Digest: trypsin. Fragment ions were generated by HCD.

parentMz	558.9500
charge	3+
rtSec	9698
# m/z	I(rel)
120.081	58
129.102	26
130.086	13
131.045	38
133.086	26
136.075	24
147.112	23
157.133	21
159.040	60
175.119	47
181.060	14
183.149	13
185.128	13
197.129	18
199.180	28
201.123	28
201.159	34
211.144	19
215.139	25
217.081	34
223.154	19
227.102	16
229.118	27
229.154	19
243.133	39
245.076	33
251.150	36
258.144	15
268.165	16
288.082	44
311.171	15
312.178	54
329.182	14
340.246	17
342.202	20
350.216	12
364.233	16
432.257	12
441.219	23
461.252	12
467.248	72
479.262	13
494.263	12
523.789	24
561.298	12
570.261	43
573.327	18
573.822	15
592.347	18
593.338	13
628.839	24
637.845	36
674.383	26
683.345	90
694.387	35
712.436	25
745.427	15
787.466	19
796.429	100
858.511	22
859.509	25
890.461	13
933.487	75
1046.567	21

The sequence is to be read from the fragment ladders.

Precursor m/z 558.9500, charge 3+, neutral mass 1673.828 Da.

From the C-terminus, the y series, with water plus one proton (19.018) as its origin:
y1 175.119: +156.101 = R
y2 312.178: +137.059 = H
y3 441.219: +129.041 = E
y4 570.261: +129.042 = E
y5 683.345: +113.084 = L/I
y6 796.429: +113.084 = L/I
y7 933.487: +137.058 = H
y8 1046.567: +113.080 = L/I
Delta (MH+ - last y): 628.27 = a stretch of undetermined residues

b ladder, starting at 1.007 for a proton, read from the N-terminus:
b1 159.040: +158.033 = D with the terminal +43.01
b2 288.082: +129.042 = E

Given the precursor mass, the b ion at 288.082 and the y ion at 1046.567 break bonds that are 341.19 apart: a stretch of undetermined residues

Putting the steps together: [Carbamyl]-DE<gap 341.19>LHLLEEHR. This is not a full sequence. L stands for leucine or isoleucine, which have the same mass.

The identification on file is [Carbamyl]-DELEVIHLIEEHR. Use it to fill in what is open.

LEV weighs 341.195, for the gap of 341.19.
Total: 1673.837 Da calculated, 1673.828 Da from the precursor.

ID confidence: 99%
Interpreted peaks: 175.119 -> y1 | 312.178 -> y2 | 441.219 -> y3 | 570.261 -> y4 | 683.345 -> y5 | 796.429 -> y6 | 933.487 -> y7 | 467.248 -> y7^2 | 1046.567 -> y8 | 523.789 -> y8^2 | 573.327 -> y9^2 | 637.845 -> y10^2 | 694.387 -> y11^2 | 159.040 -> b1 | 288.082 -> b2 | 628.839 -> y10-H2O^2 | 131.045 -> a1 | 201.123 -> EV-CO internal | 215.139 -> EL-CO internal | 223.154 -> IH-CO internal | 229.118 -> EV internal | 243.133 -> EL internal | 251.150 -> IH internal | 342.202 -> LEV internal | 350.216 -> VIH internal | 364.233 -> IHL internal | 479.262 -> EVIH internal